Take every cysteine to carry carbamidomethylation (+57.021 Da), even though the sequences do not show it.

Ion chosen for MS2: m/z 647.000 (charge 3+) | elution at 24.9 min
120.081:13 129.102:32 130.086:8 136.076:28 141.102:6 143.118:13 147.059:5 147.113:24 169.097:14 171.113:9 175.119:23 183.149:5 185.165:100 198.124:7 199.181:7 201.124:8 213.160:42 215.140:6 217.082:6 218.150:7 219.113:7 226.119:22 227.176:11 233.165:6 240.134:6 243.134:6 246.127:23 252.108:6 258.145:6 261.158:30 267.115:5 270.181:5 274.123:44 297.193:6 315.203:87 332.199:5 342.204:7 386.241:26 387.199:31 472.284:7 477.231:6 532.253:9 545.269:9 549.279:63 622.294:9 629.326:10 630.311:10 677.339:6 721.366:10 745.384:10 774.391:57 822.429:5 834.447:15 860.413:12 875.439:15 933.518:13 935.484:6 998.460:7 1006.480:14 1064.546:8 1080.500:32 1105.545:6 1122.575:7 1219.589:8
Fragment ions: 175.119: y1, 549.279: y4, 677.339: y5, 774.391: y6, 875.439: y7, 1006.480: y8, 1105.545: y9, 1219.589: y10, 213.160: b2, 342.204: b3, 834.447: b7, 933.518: b8, 532.253: y4-17, 185.165: a2, 136.076: Y immonium
Peptide matches:
- VIEIQHNVMTPQPYNR	firm
Mods: none
Formula: C85H135N25O25S
Theoretical neutral mass: 1937.9782 Da
Bonds covered: 10 of 15
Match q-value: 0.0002
Measured neutral mass: 1937.978 Da
Order not fixed by the main ion series: V1-I2, I4-H6, P13-N15

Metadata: Proteolysis: trypsin. Instrument used: Q Exactive HF. Fragmentation used: HCD.